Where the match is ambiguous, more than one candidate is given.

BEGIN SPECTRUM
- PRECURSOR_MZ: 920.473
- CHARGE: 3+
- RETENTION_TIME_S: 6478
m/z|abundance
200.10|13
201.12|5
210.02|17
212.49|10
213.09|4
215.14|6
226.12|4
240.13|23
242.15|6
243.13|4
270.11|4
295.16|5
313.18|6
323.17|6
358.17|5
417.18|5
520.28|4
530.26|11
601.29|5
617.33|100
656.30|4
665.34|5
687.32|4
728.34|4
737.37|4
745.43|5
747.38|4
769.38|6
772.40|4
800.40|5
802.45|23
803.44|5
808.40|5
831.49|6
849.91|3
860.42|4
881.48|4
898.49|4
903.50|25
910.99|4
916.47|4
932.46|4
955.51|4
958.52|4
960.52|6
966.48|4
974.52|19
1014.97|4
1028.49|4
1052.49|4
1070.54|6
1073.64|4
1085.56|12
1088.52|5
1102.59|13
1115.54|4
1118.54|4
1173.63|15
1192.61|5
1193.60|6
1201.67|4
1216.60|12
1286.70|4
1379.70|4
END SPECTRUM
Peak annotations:
* 295.16 = y(2) +YI
* 520.28 = y(4) +PQ
* 617.33 = y(5) +P
* 745.43 = y(6) +K
* 802.45 = y(7) +G
* 903.50 = y(8) +T
* 974.52 = y(9) +A
* 1102.59 = y(10) +Q
* 1173.63 = y(11) +A
* 1286.70 = y(12) +L
* 1085.56 = y(10)-NH3
* 240.13 = b(3)-H2O
* 656.30 = b(7)-H2O
* 769.38 = b(8)-H2O
* 200.10 = int AQ
* 201.12 = int LS
* 213.09 = int PD
* 215.14 = int LT
* 226.12 = int PQ
* 242.15 = int QL
* 243.13 = int EL
* 270.11 = int PDG
* 313.18 = int QLA
* 323.17 = int PPQ
* 358.17 = int TQQ
* 417.18 = int PDGF
* 530.26 = int PDGFL
Suggested sequence: ASVPDGFLSELTQQLAQATGKPPQYI (highly likely, 90%)
PTMs: none; Formula: C124H195N31O40; Calculated mass: 2758.4178 Da; Intensity explained: 64%; Bond coverage: 10 of 25; Stretches of unproven order: A1-Q14, P23-Q24, Y25-I26

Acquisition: This one is from Homo sapiens. Sample details: material: lung tissue; clinical group: lung adenocarcinoma tumor; method: nanoLC-MS/MS, Q Exactive Plus, data-dependent, label-free. Fragmentation type: HCD.